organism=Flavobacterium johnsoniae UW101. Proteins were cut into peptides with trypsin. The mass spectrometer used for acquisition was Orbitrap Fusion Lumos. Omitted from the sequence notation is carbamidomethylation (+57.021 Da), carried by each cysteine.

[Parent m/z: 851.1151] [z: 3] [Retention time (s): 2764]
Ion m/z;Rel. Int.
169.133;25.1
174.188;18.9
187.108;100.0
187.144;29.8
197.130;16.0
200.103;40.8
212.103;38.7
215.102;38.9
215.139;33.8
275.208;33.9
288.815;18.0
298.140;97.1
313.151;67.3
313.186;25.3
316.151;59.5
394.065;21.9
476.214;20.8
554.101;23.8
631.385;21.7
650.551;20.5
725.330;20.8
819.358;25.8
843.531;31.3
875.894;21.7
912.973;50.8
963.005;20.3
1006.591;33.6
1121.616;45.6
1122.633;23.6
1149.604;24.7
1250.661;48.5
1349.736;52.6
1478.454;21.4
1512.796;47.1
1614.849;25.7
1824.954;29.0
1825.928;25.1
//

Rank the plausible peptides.
#1 DVTLAQVPNTYVEDYLVQLDKK [very strong]

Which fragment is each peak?
169.133	VP-CO internal
187.108	a_2
187.144	TL-CO internal
197.130	VP internal
200.103	AQ internal
212.103	PN internal
215.102	b_2
215.139	TL internal
275.208	y_2
298.140	b_3-H2O
313.151	PNT internal
313.186	LAQ internal
316.151	b_3
476.214	PNTY internal
631.385	y_5
843.531	y_7
912.973	y_15²⁺
1006.591	y_8
1121.616	y_9
1250.661	y_10
1349.736	y_11
1512.796	y_12
1824.954	y_15

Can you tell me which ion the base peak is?
The peak at m/z 187.108 is the ion a_2, which here means the first 2 residues (DV), charge 1+, minus CO.

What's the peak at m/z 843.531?
It is y_7 at m/z 843.531: the last 7 residues (LVQLDKK), charge 1+.

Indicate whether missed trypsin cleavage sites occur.
Cleavage did not occur after K21; the total is 1.

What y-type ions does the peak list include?
y2, y5, y7, y8, y9, y10, y11, y12 and y15.